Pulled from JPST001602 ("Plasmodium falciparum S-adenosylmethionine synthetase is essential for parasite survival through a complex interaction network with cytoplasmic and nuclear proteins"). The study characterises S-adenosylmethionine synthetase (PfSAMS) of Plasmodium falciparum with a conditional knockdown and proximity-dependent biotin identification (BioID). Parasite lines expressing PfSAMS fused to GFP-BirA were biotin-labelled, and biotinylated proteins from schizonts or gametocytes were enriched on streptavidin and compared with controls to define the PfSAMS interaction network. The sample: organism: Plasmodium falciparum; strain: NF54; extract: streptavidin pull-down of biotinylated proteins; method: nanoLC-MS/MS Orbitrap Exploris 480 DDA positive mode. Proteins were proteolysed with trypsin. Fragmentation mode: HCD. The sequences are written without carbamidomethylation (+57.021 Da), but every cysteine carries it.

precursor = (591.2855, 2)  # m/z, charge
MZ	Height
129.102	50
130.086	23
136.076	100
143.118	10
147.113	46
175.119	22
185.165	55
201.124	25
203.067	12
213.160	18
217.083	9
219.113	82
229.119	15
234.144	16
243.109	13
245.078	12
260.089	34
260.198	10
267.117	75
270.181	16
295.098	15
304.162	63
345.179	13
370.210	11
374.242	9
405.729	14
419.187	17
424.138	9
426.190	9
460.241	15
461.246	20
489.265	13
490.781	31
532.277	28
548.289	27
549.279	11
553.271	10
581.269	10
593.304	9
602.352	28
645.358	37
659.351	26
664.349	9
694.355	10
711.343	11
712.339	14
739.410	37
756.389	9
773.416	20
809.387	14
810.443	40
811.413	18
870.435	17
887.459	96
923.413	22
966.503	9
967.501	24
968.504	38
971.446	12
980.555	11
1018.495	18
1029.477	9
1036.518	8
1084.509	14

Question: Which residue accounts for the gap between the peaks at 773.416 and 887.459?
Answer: The step is 114.043; asparagine (N) has residue mass 114.043 and matches it.

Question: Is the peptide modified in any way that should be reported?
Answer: No, nothing to report.

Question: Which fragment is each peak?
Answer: imm Y 136.076 | y_7 887.459 | a_2 267.117 | y_2 304.162 | y_5 645.358 | y_4 532.277 | y_1 175.119 | y_6 773.416 | y_8 1018.495 | y_3 419.187 | y_7-NH3 870.435 | y_6-NH3 756.389

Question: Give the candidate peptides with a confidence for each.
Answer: YMNQLIDER, probability 99%

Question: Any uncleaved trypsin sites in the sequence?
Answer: None were missed.

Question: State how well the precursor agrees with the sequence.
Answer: The calculated value is m/z 591.2846, and the resulting error is +1.5 ppm.

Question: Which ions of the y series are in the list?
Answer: y1, y2, y3, y4, y5, y6, y7 and y8.

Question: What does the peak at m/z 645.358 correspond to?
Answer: m/z 645.358 is y_5: the last 5 residues (LIDER), charge 1+.